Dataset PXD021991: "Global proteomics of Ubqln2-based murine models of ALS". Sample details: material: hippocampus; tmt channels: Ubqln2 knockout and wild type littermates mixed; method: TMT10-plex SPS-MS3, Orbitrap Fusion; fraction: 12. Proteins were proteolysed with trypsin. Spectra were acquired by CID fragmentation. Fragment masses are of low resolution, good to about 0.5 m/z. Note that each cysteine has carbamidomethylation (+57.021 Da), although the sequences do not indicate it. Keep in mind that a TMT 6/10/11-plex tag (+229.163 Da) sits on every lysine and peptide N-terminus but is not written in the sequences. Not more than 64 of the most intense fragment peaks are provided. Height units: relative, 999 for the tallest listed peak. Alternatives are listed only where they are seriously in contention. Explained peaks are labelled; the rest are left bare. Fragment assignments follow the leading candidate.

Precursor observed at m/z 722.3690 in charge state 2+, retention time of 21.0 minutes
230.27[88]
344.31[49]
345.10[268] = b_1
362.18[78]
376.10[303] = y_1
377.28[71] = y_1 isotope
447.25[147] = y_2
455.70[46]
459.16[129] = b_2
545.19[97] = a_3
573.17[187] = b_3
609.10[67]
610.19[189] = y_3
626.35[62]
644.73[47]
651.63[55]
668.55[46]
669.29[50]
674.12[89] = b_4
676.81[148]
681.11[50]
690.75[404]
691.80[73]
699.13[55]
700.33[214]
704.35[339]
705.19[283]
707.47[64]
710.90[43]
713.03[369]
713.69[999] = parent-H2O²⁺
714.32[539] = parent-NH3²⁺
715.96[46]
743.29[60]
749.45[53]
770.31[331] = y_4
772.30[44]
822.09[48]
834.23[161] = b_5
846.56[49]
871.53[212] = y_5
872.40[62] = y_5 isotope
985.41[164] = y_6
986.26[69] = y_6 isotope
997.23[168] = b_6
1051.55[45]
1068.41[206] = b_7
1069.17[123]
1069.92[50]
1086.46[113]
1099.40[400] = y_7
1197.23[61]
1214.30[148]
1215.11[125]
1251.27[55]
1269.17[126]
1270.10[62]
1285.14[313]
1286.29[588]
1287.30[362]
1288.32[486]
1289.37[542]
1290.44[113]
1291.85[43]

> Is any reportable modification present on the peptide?
Modifications to report: none.

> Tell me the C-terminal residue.
Lysine, symbol K.

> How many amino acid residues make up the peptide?
8 residues long.

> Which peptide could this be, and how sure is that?
1. DNNTCYAK: near certain, 99%

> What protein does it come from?
Thioredoxin reductase 3 (Txnrd3, Q99MD6, Mus musculus), residues 570 to 577.

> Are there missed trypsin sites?
Missed cleavages: none.

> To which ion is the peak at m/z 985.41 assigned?
That peak, m/z 985.41, is y_6: the last 6 residues (NTCYAK), charge 1+.